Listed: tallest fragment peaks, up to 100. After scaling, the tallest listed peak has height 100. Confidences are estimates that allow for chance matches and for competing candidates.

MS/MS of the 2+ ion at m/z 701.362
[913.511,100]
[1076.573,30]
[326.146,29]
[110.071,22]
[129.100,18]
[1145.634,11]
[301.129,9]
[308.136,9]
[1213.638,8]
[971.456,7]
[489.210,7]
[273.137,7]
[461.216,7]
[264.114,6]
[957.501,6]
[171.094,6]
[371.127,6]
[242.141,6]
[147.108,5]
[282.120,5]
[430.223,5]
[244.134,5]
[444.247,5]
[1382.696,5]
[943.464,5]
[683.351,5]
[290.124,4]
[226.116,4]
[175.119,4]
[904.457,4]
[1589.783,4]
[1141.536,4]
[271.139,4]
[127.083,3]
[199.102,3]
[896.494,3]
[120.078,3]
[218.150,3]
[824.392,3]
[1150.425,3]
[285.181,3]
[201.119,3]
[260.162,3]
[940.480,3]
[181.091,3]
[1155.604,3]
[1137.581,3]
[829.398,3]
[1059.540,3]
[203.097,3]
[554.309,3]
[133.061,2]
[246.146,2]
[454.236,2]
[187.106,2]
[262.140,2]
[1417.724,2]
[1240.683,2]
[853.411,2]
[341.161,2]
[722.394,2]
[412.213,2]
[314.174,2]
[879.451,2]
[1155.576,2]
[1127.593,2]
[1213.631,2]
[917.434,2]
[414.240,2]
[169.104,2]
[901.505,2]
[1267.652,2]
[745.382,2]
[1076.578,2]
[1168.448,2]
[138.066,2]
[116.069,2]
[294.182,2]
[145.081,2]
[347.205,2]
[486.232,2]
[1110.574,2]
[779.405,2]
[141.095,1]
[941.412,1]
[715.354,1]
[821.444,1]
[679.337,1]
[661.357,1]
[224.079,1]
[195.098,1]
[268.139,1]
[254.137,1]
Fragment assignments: 175.12 (y1), 347.21 (y3), 913.51 (y8), 1076.57 (y9), 1213.63 (y10), 326.15 (b3), 489.21 (b4), 1059.54 (y9-NH3), 308.14 (b3-H2O), 461.22 (a4), 273.14 (int HY-CO), 301.13 (int HY), 110.07 (imm. H)
Rank 1: STHYPNEIIATR (probable)
PTMs: none
Theoretical neutral mass: 1400.7048 Da
Matched intensity: 47%
Order taken from the database: S1-T2, P5-I9, A10-T11

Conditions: The digest was prepared with trypsin.